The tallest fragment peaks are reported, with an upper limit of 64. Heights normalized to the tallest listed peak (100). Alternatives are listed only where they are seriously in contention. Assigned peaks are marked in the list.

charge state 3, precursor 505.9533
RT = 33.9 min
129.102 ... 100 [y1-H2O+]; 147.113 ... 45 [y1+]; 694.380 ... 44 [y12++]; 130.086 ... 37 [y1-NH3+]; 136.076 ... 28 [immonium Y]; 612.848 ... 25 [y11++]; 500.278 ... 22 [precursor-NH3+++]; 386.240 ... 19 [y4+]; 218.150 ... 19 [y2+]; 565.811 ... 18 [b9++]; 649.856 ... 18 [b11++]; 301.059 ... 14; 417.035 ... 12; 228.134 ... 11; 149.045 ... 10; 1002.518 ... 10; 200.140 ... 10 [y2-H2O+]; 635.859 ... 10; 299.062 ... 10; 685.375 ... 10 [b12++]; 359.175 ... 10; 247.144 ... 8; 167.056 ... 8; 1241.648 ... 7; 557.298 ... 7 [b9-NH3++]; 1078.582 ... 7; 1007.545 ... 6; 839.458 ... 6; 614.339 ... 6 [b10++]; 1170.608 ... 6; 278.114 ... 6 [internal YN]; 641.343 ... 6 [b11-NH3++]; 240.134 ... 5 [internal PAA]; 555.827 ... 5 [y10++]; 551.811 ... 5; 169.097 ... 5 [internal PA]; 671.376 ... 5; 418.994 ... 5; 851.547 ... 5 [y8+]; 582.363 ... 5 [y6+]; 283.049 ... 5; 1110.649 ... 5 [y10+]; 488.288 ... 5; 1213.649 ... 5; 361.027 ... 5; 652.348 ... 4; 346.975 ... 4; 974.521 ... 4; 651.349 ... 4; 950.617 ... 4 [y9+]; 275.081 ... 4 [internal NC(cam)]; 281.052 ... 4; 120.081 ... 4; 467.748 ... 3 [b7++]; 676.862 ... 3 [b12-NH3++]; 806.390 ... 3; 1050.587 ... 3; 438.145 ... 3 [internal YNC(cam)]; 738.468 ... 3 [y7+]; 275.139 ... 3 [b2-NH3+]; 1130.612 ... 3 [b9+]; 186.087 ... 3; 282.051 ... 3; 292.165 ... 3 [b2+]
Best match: KYNC(cam)VIRPVPAAK
P(correct): 99%
Chemical formula: C68H114N20O17S
Monoisotopic mass: 1514.8392 Da
Mass error: -0.7 ppm
Share of listed intensity explained: 70%
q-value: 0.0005
Species: Dicentrarchus labrax
Neutral mass: 1514.838 Da
Termini: one end was not made by the enzyme
Residues whose order the peaks leave open: P8-V9

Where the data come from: This sample is of Dicentrarchus labrax origin. Serum proteins run briefly into SDS-PAGE, excised as a single band, trypsin digested; peptides separated by reverse-phase nanoLC (Vanquish Neo) and analysed label-free on an Orbitrap Exploris 480. Experimental condition: material: blood serum. Proteins were subjected to digestion with trypsin. The mass spectrometer used for acquisition was Orbitrap Exploris 480.